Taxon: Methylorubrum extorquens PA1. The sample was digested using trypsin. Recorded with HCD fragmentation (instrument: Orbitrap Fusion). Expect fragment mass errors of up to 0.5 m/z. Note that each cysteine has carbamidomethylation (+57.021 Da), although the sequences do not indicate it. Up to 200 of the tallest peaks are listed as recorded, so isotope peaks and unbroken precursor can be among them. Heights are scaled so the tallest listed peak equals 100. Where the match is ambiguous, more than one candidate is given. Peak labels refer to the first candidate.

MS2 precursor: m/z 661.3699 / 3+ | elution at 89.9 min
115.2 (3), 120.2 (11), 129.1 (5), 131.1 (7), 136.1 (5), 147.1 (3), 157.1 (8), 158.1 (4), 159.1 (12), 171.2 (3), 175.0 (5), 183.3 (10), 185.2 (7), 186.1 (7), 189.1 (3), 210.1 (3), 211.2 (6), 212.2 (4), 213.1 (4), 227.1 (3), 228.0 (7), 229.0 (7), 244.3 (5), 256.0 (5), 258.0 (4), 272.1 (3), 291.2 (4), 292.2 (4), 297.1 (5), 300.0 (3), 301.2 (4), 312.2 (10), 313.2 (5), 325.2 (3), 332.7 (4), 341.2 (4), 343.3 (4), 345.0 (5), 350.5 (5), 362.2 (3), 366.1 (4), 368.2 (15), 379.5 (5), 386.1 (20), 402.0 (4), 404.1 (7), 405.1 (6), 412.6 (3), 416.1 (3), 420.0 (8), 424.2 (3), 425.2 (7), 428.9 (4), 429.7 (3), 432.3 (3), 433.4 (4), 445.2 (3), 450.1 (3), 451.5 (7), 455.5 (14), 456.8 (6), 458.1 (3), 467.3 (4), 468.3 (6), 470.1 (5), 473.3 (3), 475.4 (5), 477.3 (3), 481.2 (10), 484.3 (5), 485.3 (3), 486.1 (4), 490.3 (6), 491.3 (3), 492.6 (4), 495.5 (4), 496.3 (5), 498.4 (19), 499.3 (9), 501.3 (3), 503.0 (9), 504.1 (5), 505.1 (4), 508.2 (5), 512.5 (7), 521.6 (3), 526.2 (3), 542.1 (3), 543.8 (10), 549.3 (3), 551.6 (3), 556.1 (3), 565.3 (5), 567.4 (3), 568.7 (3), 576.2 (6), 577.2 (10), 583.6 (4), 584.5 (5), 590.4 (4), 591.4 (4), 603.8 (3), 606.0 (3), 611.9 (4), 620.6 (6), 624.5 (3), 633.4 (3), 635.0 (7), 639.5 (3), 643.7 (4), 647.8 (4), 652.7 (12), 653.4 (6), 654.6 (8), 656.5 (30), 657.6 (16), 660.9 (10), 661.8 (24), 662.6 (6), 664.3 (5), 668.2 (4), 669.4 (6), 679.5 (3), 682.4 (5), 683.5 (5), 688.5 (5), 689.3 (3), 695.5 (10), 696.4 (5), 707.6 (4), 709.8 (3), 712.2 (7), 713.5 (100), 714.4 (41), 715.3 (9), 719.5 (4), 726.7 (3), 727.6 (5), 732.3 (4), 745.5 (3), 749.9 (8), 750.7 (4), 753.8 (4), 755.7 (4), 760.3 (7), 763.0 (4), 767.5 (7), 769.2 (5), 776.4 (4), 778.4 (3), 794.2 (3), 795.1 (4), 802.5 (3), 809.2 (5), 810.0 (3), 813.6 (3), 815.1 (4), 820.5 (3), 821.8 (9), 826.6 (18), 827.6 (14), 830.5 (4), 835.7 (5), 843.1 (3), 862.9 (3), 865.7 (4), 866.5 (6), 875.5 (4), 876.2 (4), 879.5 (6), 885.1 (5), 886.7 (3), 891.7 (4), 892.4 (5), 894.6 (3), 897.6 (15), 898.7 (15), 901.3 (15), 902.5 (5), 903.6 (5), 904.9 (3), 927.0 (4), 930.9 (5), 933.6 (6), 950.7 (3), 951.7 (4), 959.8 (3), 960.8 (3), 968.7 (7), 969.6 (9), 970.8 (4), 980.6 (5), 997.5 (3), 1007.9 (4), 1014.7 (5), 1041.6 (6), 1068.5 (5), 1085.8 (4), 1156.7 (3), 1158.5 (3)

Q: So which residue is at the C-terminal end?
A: Arginine, i.e. R.

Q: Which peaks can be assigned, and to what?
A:
y4 498.4
y6 656.5
y7 713.5
y8 826.6
y9 897.6
y10 968.7
b2 159.1
b7 590.4
b13 1156.7
y7-H2O 695.5
b5-H2O 386.1
y6 isotope 657.6
y7-H2O isotope 696.4
y7 isotope 714.4

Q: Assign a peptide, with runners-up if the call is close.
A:
1. SASSAVSPDVLAAIGGTPLIR	99%

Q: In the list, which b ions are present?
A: b2, b7 and b13.